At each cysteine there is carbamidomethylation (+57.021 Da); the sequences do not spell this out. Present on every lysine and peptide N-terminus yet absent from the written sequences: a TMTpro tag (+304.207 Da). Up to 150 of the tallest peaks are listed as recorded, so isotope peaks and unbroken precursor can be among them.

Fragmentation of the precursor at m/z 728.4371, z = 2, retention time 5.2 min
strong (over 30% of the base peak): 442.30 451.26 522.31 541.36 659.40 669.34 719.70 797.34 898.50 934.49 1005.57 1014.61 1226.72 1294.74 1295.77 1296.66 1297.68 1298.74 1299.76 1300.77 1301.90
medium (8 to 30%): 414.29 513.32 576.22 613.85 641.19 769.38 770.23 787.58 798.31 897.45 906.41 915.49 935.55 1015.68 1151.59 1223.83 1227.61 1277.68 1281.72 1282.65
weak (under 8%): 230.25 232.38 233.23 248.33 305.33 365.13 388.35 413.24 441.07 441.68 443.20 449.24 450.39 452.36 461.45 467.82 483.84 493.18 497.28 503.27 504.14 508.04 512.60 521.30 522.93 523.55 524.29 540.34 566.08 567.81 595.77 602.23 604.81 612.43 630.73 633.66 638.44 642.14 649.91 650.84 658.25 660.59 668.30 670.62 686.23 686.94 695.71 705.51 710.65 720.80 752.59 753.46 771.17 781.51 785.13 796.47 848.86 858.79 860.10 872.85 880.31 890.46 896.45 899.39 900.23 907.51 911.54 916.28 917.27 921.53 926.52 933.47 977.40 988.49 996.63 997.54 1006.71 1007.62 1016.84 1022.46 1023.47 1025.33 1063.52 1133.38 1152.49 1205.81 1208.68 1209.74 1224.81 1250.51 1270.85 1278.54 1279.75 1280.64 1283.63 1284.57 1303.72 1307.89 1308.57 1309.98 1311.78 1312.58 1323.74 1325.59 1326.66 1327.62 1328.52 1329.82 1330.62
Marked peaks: y1 +K = 451.26, y2 +A = 522.31, y3 +H = 659.40, y4 +Q = 787.58, y5 +Q = 915.49, y6 +V = 1014.61, b1 +H = 442.30, b2 +V = 541.36, b3 +Q = 669.34, b4 +Q = 797.34, b5 +H = 934.49, b6 +A = 1005.57, y5-H2O = 897.45, b6-NH3 = 988.49, a1 = 414.29, a2 = 513.32, a4 or y4-H2O = 769.38, p-H2O++ = 719.70, b1 isotope = 443.20, y1 isotope = 452.36, y3 isotope = 660.59, b4 isotope = 798.31, b5 isotope = 935.55, b6 isotope = 1006.71, y6 isotope = 1015.68
Candidate sequences:
1. HVQQHAK (99%)
PTMs: only the fixed ones
Elemental formula: C52[13C]14H108N16[15N]4O16
Calculated mass: 1454.8603 Da
Precursor mass error: -0.5 ppm
Cleavages seen: 6 of 6
Protein: Catechol O-methyltransferase (Comt, O88587)
Location: 55-61
Observed mass: 1454.860 Da
Order not fixed by the main ion series: none

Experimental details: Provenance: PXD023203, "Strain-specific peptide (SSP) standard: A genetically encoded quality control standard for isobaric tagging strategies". Species: Mus musculus. Mouse liver proteins digested with trypsin, peptides labelled with TMTpro 16-plex, pooled 1:1 across channels, C18 SPE; Orbitrap Eclipse LC-MS with hrMS2, SPS-MS3 or RTS-MS3 acquisition, with or without FAIMS. Conditions of this sample: material: liver; mixed channels: liver from 8 mouse strains (129S1/SvImJ, A/J, C57BL/6J, CAST/EiJ, NOD/ShiLtJ, NZO/HlLtJ, PWK/PhJ, WSB/EiJ). The proteins underwent trypsin digestion. MS/MS on Orbitrap Eclipse, fragmentation by CID. Fragment m/z values are accurate only to about 0.5.